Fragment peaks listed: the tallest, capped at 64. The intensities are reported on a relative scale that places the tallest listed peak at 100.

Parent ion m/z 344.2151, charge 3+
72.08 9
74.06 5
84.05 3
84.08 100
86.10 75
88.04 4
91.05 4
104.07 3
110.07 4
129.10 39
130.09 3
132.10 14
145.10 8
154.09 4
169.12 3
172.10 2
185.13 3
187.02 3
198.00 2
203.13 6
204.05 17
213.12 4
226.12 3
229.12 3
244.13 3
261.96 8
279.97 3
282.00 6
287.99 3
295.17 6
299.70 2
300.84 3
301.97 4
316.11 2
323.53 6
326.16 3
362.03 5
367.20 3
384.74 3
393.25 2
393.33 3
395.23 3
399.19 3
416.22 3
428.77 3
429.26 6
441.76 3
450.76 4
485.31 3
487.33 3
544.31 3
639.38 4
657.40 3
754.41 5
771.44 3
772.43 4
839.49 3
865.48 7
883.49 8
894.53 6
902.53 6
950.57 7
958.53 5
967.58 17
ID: KTADKKLNL
Assignment confidence: 99%
Modifications: none; Molecular formula: C45H83N13O14; Monoisotopic mass: 1029.6182 Da; Precursor error: +5.1 ppm; Explained intensity: 47%; Cleavages seen: 5 of 8; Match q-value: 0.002; Protein's organism: Homo sapiens; Observed mass: 1029.623 Da
Assignments: 74.06 [Imm-T] | 84.08 [Imm-K-NH3] | 86.10 [Imm-L/I] | 88.04 [Imm-D] | 132.10 [y1+] | 213.12 [b2-NH3+] | 229.12 [y2-NH3+] | 299.70 [y5-NH3++] | 384.74 [b7-NH3++] | 393.25 [b7++] | 399.19 [b4-NH3+] | 416.22 [b4+] | 441.76 [b8-NH3++] | 485.31 [int DKKL] | 487.33 [y4+] | 544.31 [b5+] | 902.53 [y8+]

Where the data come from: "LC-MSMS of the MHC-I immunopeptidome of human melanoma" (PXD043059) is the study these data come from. Biological source: Homo sapiens. Experimental condition: extract: MHC class I immunoprecipitated peptides. Digestion enzyme: none used. Spectra were acquired on orbitrap.